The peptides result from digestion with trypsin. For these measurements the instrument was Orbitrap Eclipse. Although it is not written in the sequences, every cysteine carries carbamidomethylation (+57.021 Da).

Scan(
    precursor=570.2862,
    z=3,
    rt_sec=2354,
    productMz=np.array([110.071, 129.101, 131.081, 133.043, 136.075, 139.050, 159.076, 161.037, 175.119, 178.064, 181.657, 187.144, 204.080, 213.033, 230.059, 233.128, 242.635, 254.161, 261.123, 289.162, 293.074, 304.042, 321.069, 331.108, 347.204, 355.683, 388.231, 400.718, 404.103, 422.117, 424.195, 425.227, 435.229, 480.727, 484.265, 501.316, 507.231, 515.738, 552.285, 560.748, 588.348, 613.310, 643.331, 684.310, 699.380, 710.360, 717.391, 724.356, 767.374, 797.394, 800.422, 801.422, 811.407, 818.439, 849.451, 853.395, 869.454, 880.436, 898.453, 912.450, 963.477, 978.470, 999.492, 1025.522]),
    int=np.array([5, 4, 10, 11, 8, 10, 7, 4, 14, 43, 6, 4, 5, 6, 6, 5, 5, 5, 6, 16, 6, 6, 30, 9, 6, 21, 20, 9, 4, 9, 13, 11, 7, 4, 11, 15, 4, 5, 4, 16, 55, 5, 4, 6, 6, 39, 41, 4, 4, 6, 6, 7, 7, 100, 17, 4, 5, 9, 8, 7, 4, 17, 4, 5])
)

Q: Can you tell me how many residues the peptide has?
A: 16 residues long.

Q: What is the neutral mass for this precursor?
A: The value is 1707.837 Da, the product of (m/z − 1.00728) and 3.

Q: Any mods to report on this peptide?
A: No, nothing to report.

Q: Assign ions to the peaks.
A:
  175.12 y1 +R
  347.20 y3 +TA
  484.27 y4 +H
  242.64 y4++
  613.31 y5 +E
  710.36 y6 +P
  355.68 y6++
  811.41 y7 +T
  912.45 y8 +T
  643.33 y11++ +PYL
  159.08 b2 +SA
  424.20 b5 +GAH
  684.31 b7 +PY
  797.39 b8 +L
  999.49 b10 +TT
  767.37 y14-NH3++
  880.44 b9-H2O
  131.08 a2
  110.07 immonium H
  136.08 immonium Y

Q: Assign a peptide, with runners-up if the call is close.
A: SAGAHPYLTTPEHTAR
How sure: 99%
Alternative assignments: n/a
Further peaks fit a co-eluting peptide: CCTESLVNR/2 at m/z 569.75, with y2 289.16, b2 321.07, y3 388.23, b3 422.12, y4 501.32, y5 588.35, y6 717.39, y7 818.44, y8 978.47